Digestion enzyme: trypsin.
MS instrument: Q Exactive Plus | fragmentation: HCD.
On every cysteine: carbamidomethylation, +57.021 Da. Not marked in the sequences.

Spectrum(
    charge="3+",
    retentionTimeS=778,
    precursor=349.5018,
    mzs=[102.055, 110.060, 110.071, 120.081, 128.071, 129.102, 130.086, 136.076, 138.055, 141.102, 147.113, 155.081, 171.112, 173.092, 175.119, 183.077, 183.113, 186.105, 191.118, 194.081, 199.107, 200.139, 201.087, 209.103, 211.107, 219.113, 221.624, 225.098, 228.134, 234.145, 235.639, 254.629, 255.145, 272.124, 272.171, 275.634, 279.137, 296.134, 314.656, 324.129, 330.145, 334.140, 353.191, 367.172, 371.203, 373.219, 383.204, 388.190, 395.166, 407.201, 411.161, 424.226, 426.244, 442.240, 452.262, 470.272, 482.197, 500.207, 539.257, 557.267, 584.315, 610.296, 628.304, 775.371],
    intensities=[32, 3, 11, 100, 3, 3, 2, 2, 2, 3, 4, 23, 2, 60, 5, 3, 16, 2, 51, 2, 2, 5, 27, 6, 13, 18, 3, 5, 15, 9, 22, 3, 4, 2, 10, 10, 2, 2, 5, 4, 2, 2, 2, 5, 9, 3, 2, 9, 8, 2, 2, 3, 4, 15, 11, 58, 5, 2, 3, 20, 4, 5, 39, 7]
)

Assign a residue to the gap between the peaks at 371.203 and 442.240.
Here the gap is 71.037, a match for alanine (A) with its residue mass of 71.037.

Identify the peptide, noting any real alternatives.
- AEAFADAHSK (99%)

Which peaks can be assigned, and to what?
ion	m/z
immonium F	120.08
a(2)	173.09
AF-CO internal	191.12
y(6)	628.30
immonium E	102.06
b(2)	201.09
y(5)	557.27
AF internal	219.11
y(4)	442.24
immonium H	110.07
y(3)	371.20
y(7)^2	388.19
y(2)	234.15
ADAH internal	395.17
y(7)	775.37
AH internal	209.10
y(6)^2	314.66
y(6)-H2O	610.30
HS internal	225.10
DAH internal	324.13
y(1)	147.11
b(2)-H2O	183.08
y(4)-H2O	424.23
y(4)^2	221.62
y(1)-H2O	129.10
y(5)-H2O	539.26
y(3)-H2O	353.19
AHS internal	296.13
FAD internal	334.14
DAHS internal	411.16
y(1)-NH3	130.09
y(3)^2	186.11
b(3)	272.12
y(5)^2	279.14

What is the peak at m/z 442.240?
m/z 442.240 is y(4): the last 4 residues (AHSK), charge 1+.

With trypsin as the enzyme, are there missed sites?
It has none.

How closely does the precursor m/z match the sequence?
Calculated m/z: 349.5016; error: +0.7 ppm.